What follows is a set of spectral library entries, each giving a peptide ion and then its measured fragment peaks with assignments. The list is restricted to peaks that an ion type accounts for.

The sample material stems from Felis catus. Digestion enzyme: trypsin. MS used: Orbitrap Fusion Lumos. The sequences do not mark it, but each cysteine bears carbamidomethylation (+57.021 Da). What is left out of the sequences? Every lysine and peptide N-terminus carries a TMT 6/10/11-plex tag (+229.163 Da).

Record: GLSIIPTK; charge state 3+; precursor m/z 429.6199
230.1694=0.44 whole tag
259.1961=0.02 a1
287.1908=0.10 b1
287.6912=0.17 y3++
358.2651=0.04 y1-H2O
372.2806=0.05 a2
376.2746=0.29 y1
400.2746=0.19 b2
459.3117=0.11 a3
469.2958=0.14 b3-H2O
477.3220=0.41 y2
487.3063=1.00 b3
556.3628=0.05 y3-H2O
572.3954=0.30 a4
574.3745=0.62 y3
582.3788=0.11 b4-H2O
600.3899=0.53 b4
713.4742=0.06 b5
Certainty: firm

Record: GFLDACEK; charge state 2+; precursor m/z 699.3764
102.0546=0.06 imm. E
120.0803=0.21 imm. F
230.1696=1.00 whole tag
287.1912=0.13 b1
376.2750=0.80 y1
406.2646=0.12 a2
434.2592=0.25 b2
505.3176=0.07 y2
519.3483=0.07 a3
547.3438=0.13 b3
662.3701=0.79 b4
665.3477=0.18 y3
690.3718=0.12 precursor-H2O++
733.4094=0.15 b5
736.3846=0.60 y4
851.4099=0.18 y5
893.4359=0.12 b6
994.4855=0.07 a7
1022.4802=0.15 b7
1111.5647=0.06 y7
Certainty: firm

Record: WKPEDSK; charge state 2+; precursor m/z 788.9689
230.1702=1.00 whole tag
376.2769=0.20 y1
416.2501=0.18 b1
463.3077=0.37 y2
557.8193=0.23 b5++
745.5101=0.28 a2
773.5037=0.43 b2
804.4294=0.50 y5
1114.6300=0.46 b5
Certainty: good

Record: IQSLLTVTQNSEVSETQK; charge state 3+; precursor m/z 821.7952
102.0549=0.22 imm. E
230.1702=1.00 whole tag
376.2766=0.91 y1
504.3349=0.20 y2
558.3480=0.15 b3
605.3846=0.50 y3
671.4307=0.54 b4
731.8741=0.18 y11-NH3++
734.4274=0.30 y4
784.5142=0.67 b5
831.9334=0.19 y13-NH3++
867.5495=0.48 b6-H2O
885.5610=0.46 b6
920.5283=0.33 y6
966.6259=0.29 b7-H2O
984.6325=0.35 b7
1085.6768=0.44 b8
Certainty: firm

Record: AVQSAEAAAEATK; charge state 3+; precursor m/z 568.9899
102.0545=0.20 imm. E
115.0861=0.07 internal AA-CO
143.0808=0.14 internal AA
173.0917=0.08 internal AT
201.0861=0.38 internal AE
230.1587=0.05 y2-H2O++
230.1693=0.72 whole tag
272.1234=0.12 internal AEA
288.1180=0.09 internal SAE
301.2060=0.09 b1
365.7186=0.04 y5-H2O++
376.2746=0.81 y1
400.2754=0.16 b2
459.3119=0.07 y2-H2O
477.3221=0.89 y2
528.3325=0.51 b3
530.3491=0.22 y3-H2O
548.3592=1.00 y3
589.3194=0.06 y10++
597.3539=0.30 b4-H2O
615.3640=0.55 b4
658.4106=0.05 a5
659.3906=0.22 y4-H2O
668.3962=0.07 b5-H2O
677.4013=0.69 y4
686.4009=0.65 b5
730.4286=0.08 y5-H2O
748.4380=0.46 y5
787.4474=0.05 a6
801.4601=0.04 y6-H2O
815.4432=0.86 b6
819.4744=0.20 y6
886.4799=0.56 b7
890.5037=0.04 y7
939.5059=0.04 b8-H2O
957.5174=0.24 b8
1028.5524=0.09 b9
Certainty: firm